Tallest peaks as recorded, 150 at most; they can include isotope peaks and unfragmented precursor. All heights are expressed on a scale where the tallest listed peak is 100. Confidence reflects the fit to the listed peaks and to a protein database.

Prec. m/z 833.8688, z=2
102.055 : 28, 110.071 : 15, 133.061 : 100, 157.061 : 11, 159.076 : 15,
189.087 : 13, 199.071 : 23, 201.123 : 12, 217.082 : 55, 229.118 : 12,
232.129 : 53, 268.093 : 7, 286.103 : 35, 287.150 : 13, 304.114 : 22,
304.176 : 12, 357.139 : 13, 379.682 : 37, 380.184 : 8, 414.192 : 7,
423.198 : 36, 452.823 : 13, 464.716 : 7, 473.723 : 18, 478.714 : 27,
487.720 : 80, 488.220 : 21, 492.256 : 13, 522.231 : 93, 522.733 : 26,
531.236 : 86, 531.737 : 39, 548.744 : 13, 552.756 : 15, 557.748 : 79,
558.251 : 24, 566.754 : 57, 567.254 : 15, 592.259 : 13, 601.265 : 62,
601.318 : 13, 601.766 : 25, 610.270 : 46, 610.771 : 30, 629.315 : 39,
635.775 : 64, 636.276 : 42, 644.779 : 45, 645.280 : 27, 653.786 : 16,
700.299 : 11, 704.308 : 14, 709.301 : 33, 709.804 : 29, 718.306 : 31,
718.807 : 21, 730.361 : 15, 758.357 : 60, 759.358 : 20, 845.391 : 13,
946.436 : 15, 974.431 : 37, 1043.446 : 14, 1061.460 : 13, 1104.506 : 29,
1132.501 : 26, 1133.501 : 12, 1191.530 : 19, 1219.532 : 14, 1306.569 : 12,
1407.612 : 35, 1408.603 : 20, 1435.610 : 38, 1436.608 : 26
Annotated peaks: 133.061 = y1 +N; 232.129 = y2 +V; 304.176 = b2 +FR; 492.256 = b4 +TS; 629.315 = b5 +H; 758.357 = b6 +E; 845.391 = b7 +S; 423.198 = b7++; 974.431 = b8 +E; 487.720 = b8++; 1061.460 = b9 +S; 531.236 = b9++; 1132.501 = b10 +A; 566.754 = b10++; 1219.532 = b11 +S; 610.270 = b11++; 1306.569 = b12 +S; 653.786 = b12++; 1435.610 = b13 +E; 718.306 = b13++; 287.150 = b2-NH3; 414.192 = b7-H2O++; 478.714 = b8-H2O++; 1043.446 = b9-H2O; 522.231 = b9-H2O++; 557.748 = b10-H2O++; 601.265 = b11-H2O++; 644.779 = b12-H2O++; 709.301 = b13-H2O++; 601.318 = a5; 730.361 = a6; 946.436 = a8; 1104.506 = a10; 1407.612 = a13; 159.076 = internal SA; 189.087 = internal TS; 199.071 = internal ES-H2O; 201.123 = internal EV-CO; 217.082 = internal ES; 229.118 = internal EV; 286.103 = internal SES-H2O; 304.114 = internal SES; 102.055 = imm(E); 110.071 = imm(H); 488.220 = b8++ M+1; 522.733 = b9-H2O++ M+1; 531.737 = b9++ M+1; 558.251 = b10-H2O++ M+1; 567.254 = b10++ M+1; 601.766 = b11-H2O++ M+1; 610.771 = b11++ M+1; 645.280 = b12-H2O++ M+1; 709.804 = b13-H2O++ M+1; 718.807 = b13++ M+1; 759.358 = b6 M+1; 1133.501 = b10 M+1; 1408.603 = a13 M+1; 1436.608 = b13 M+1
Top candidate: FRTSHESESASSEVN
Certainty: firm
Next best: -
Mods: none
Chemical formula: C67H103N21O29
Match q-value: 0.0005
Organism: Equus caballus
Observed mass: 1665.723 Da
Residues the ladder does not order: F1-R2, T3-S4

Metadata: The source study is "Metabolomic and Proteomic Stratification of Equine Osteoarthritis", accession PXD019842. Biological source: Equus caballus. Recorded for this sample: material: synovial fluid; extract: ProteoMiner depleted. Protein digestion was performed with trypsin. Acquired on Q Exactive.